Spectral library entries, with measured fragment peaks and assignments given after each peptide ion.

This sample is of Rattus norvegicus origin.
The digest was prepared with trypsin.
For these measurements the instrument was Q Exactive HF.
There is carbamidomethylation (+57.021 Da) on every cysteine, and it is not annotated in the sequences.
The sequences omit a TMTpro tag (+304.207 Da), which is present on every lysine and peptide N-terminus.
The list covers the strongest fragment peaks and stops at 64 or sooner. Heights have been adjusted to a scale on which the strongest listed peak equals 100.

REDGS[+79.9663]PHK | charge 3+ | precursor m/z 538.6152
110.071 = 40 "imm H"; 112.087 = 10 "imm R-NH3"
136.061 = 7; 167.082 = 7
175.119 = 38; 230.170 = 19
233.180 = 8; 235.118 = 6
248.193 = 11; 251.203 = 6
262.150 = 21; 278.182 = 7
294.693 = 9 "y2 2+"; 304.687 = 8
305.214 = 25 "cleaved tag"; 317.204 = 10
322.240 = 6; 323.225 = 7
343.219 = 10 "y3 2+"; 348.256 = 41
353.195 = 45 "b3 2+"; 366.267 = 9
371.239 = 15; 381.706 = 7 "b4 2+"
388.287 = 23; 406.240 = 6 "y5-H3PO4 2+"
418.299 = 16; 440.261 = 79
451.319 = 30 "y1"; 459.293 = 5
469.260 = 12; 473.300 = 6
474.301 = 8; 480.301 = 7
496.624 = 17; 511.956 = 15
520.227 = 9; 533.275 = 7 "b7-H3PO4 2+"
588.379 = 12 "y2"; 672.361 = 10
679.866 = 24; 685.428 = 25 "y3"
688.871 = 6; 689.875 = 9
705.383 = 9 "b3"; 811.475 = 22 "y5-H3PO4"
817.466 = 7; 823.483 = 7
829.484 = 11; 831.427 = 51 "b5-H3PO4"
916.462 = 14; 921.481 = 10
977.611 = 52; 1083.549 = 24
1195.574 = 6; 1201.599 = 6
1205.617 = 8; 1337.693 = 17
1355.712 = 63; 1360.732 = 56
1373.724 = 11; 1384.711 = 10
1497.825 = 28; 1515.851 = 100
ID confidence: firm

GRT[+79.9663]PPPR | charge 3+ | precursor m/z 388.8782
110.071 = 25; 112.087 = 15 "imm R-NH3"
115.086 = 9; 116.071 = 4
120.081 = 16; 136.076 = 4
158.092 = 6 "y1-NH3"; 167.118 = 3
174.632 = 5; 175.119 = 35 "y1"
195.112 = 7; 212.139 = 4
224.149 = 11; 230.152 = 4
230.170 = 5; 248.194 = 4
255.145 = 6 "y2-NH3"; 268.677 = 6
269.647 = 4; 272.171 = 14 "y2"
287.193 = 14; 295.697 = 4
305.214 = 19 "cleaved tag"; 310.196 = 5
326.183 = 5; 327.206 = 4
336.181 = 18; 343.209 = 7
348.257 = 19; 349.717 = 6 "b4-H3PO4 2+"
350.179 = 17 "b3 2+"; 352.197 = 14 "y3-NH3"
369.224 = 31 "y3"; 379.262 = 5
407.248 = 4; 434.256 = 3
441.235 = 3; 445.250 = 10
449.249 = 4 "y4-NH3"; 451.319 = 4
455.262 = 6; 455.762 = 11
460.215 = 4; 466.277 = 100 "y4"
476.315 = 4; 501.310 = 6 "b2-NH3"
518.336 = 24 "b2"; 542.305 = 7
549.314 = 4 "y5-H3PO4"; 591.389 = 40
601.374 = 85 "b3-H3PO4"; 616.321 = 9
621.340 = 5; 621.393 = 5
622.341 = 5; 776.458 = 21
893.498 = 12; 906.506 = 24
911.523 = 30; 924.515 = 10
927.528 = 7; 929.534 = 8
1066.643 = 74; 1084.651 = 33
ID confidence: firm

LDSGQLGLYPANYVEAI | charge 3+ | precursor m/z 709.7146
136.076 = 37 "imm Y"; 141.102 = 3 "internal PA-CO"
143.118 = 2 "internal LG-CO"; 157.134 = 6
169.097 = 7 "internal PA"; 171.113 = 2 "internal LG"
173.092 = 4 "internal EA-CO"; 186.087 = 5 "internal GQ"
201.087 = 3 "internal EA"; 203.139 = 14 "y2"
229.118 = 3 "internal VE"; 235.144 = 2
250.119 = 4 "internal NY-CO"; 255.145 = 5
278.114 = 5 "internal NY"; 283.140 = 31 "internal PAN"
314.171 = 2 "y3-H2O"; 332.160 = 4 "internal YPA"
338.701 = 4; 339.192 = 3
349.151 = 2 "internal ANY"; 377.182 = 3 "internal NYV"
401.182 = 3; 418.209 = 16
418.298 = 10 "b1"; 429.176 = 4
446.204 = 29 "internal YPAN"; 500.251 = 6
517.276 = 5; 528.245 = 4
533.325 = 20 "b2"; 545.272 = 8 "internal PANYV"
581.272 = 3; 599.282 = 2
602.347 = 11 "b3-H2O"; 609.269 = 7
620.358 = 15 "b3"; 631.373 = 2
657.288 = 4; 659.368 = 19 "b4-H2O"
663.314 = 2; 674.315 = 8 "internal PANYVE"
677.379 = 21 "b4"; 680.339 = 2
694.405 = 11; 745.353 = 5
777.442 = 14 "a5"; 787.427 = 10 "b5-H2O"
804.437 = 3; 805.437 = 100 "b5"
837.376 = 2; 855.488 = 2
873.500 = 3; 876.444 = 3 "y8"
890.526 = 3 "a6"; 918.521 = 25 "b6"
958.517 = 8 "b7-NH3"; 975.543 = 76 "b7"
1060.633 = 8 "a8"; 1088.627 = 40 "b8"
1223.697 = 5 "a9"; 1234.670 = 3 "b9-NH3"
1251.691 = 27 "b9"; 1696.885 = 4 "b13"
ID confidence: firm